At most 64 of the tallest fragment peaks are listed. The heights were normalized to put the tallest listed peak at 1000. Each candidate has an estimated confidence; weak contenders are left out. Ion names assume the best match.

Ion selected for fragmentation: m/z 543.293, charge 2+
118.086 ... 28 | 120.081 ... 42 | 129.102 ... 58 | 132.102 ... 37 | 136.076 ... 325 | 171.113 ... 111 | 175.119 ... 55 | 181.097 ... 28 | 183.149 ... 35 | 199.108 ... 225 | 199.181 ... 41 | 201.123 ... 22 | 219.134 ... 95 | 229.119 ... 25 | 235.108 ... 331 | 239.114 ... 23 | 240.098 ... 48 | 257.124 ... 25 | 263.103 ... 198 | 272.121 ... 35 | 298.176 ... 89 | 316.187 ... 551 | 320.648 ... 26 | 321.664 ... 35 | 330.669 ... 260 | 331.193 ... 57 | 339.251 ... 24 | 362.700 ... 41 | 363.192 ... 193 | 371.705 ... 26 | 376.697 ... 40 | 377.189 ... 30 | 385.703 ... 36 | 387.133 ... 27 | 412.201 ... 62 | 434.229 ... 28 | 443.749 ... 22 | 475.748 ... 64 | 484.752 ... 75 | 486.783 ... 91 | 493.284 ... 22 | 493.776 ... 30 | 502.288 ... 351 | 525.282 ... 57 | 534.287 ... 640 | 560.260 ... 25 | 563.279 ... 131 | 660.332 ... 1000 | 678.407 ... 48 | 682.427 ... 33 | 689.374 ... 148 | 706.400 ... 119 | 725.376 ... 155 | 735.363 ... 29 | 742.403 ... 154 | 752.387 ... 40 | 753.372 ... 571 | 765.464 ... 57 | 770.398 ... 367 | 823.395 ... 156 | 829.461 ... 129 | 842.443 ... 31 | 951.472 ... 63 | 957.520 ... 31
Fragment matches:
  118.086 y1
  219.134 y2
  316.187 y3
  682.427 y6
  829.461 y7
  957.520 y8
  257.124 b2
  560.260 b4
  770.398 b6
  385.703 b6(2+)
  434.229 b7(2+)
  484.752 b8(2+)
  201.123 y2-H2O
  298.176 y3-H2O
  765.464 y7-CH4SO
  239.114 b2-H2O
  240.098 b2-NH3
  387.133 b3-NH3
  272.121 b4-NH3(2+)
  320.648 b5-NH3(2+)
  706.400 b6-CH4SO
  752.387 b6-H2O
  753.372 b6-NH3
  376.697 b6-H2O(2+)
  377.189 b6-NH3(2+)
  951.472 b8-NH3
  475.748 b8-H2O(2+)
  742.403 a6
  534.287 precursor-H2O(2+)
Interpretation: QQM(+15.99)RPIPTV
Reliability: 99%
Lower-ranked matches: none
Mods: oxidation on M3
Formula: C46H80N14O14S
Calculated mass: 1084.5699 Da
Cleavages seen: 7 of 8
Protein: Cytochrome P450 4V2 (CYP4V2, Q6ZWL3)
Position in protein: 45-53
Protein's organism: Homo sapiens
Precursor neutral mass: 1084.571 Da
Stretches of unproven order: P5-I6

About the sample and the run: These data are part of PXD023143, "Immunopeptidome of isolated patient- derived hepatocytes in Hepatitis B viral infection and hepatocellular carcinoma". Species sampled: Homo sapiens. Sample conditions: extract: HLA-I bound peptides (immunoprecipitation). The peptides under study were measured in the absence of a protease digestion step. The fragmentation method was HCD, and the measurements were made on Orbitrap Fusion Lumos.